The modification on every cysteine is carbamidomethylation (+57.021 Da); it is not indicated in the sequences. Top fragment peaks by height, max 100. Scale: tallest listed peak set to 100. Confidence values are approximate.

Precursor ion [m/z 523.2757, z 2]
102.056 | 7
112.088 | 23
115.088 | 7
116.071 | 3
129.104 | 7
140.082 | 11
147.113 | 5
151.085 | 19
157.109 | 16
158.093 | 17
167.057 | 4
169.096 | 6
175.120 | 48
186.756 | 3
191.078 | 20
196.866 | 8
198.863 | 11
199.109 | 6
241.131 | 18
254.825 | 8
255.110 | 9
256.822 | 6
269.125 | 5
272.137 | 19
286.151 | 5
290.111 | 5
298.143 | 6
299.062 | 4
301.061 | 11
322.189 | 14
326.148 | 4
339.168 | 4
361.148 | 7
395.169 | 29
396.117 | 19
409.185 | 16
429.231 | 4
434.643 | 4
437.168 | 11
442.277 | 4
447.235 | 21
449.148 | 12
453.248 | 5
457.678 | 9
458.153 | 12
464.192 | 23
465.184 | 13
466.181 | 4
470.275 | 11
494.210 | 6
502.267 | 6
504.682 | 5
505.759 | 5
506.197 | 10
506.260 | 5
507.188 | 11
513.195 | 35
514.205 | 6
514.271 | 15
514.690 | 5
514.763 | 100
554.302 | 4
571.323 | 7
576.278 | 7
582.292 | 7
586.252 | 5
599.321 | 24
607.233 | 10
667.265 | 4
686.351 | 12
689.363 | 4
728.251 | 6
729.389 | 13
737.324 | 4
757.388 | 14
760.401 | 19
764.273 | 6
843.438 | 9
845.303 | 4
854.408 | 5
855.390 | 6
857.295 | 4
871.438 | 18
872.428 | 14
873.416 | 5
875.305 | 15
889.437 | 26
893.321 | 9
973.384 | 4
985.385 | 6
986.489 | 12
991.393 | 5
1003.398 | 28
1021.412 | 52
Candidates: {"REAIESANR": "75%"}
Precursor neutral mass: 1044.537 Da
Peak annotations:
prec-NH3++	514.763
y1	175.120
y8	889.437
b5	599.321
R-NH3 immonium	112.088
y4	447.235
y7	760.401
y2-NH3	272.137
b8	871.438
y1-NH3	158.093
y1-H2O	157.109
prec-H2O++	514.271
b7	757.388
a7	729.389
b6	686.351
b4	470.275
a8	843.438
y5	576.278
b5-NH3	582.292
E immonium	102.056
a5	571.323
b8-NH3	854.408
b2	286.151
b2-NH3	269.125
b4-NH3	453.248
y6	689.363

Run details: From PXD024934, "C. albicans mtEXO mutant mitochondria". Organism of origin: Candida albicans. Experimental condition: material: isolated mitochondria; extract: FASP trypsin digest. Digestion: trypsin. The fragmentation method was HCD, and the measurements were made on LTQ Orbitrap Elite.